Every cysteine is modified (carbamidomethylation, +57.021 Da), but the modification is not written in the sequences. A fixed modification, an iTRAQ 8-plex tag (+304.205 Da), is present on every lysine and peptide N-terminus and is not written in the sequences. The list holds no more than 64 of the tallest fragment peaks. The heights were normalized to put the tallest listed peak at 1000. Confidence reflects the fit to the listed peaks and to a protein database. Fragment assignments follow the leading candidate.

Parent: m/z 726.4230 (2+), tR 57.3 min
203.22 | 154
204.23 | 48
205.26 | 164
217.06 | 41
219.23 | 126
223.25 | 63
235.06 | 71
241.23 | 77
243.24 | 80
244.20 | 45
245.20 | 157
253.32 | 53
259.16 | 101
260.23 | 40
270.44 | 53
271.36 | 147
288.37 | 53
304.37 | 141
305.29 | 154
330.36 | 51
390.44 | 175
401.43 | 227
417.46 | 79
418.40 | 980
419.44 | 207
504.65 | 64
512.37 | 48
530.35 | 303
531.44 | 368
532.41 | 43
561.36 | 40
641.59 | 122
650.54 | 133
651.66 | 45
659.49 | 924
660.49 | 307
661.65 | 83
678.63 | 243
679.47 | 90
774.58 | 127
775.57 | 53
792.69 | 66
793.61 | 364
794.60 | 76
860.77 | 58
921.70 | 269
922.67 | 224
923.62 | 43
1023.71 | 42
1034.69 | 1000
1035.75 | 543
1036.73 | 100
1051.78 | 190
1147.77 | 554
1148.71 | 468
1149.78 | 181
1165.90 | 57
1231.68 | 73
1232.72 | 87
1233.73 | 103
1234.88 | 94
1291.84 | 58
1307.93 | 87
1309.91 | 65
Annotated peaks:
y2-H2O	270.44
y2-NH3	271.36
y2	288.37
y5++	330.36
a1	390.44
y3	401.43
b1	418.40
b1 13C	419.44
y4-H2O	512.37
y4	530.35
b2	531.44
b2 13C	532.41
y5-H2O	641.59
a3	650.54
y5	659.49
y5 13C	660.49
b3	678.63
b3 13C	679.47
y6	774.58
b4	793.61
b4 13C	794.60
y7	921.70
b5	922.67
b5 13C	923.62
a6	1023.71
y8	1034.69
y8 13C	1035.75
b6	1051.78
Proposed peptides:
1. ILFDEELLR | almost certain, 99%
Elemental formula: C60[13C]7H110N15[15N]O19 | Theoretical neutral mass: 1450.8338 Da | Error: -1.6 ppm | Backbone bonds with an ion: 7 of 8 | Residues whose order the peaks leave open: L8-R9

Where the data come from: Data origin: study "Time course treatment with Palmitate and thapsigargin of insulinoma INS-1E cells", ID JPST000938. The biological source of the sample is Rattus rattus. Sample details: material: INS-1E insulinoma cells; strain: INS-1E. The peptides come from proteins digested with trypsin. Acquisition: CID on LTQ Orbitrap Velos. Low-resolution MS/MS; allow 0.5 m/z on fragment masses.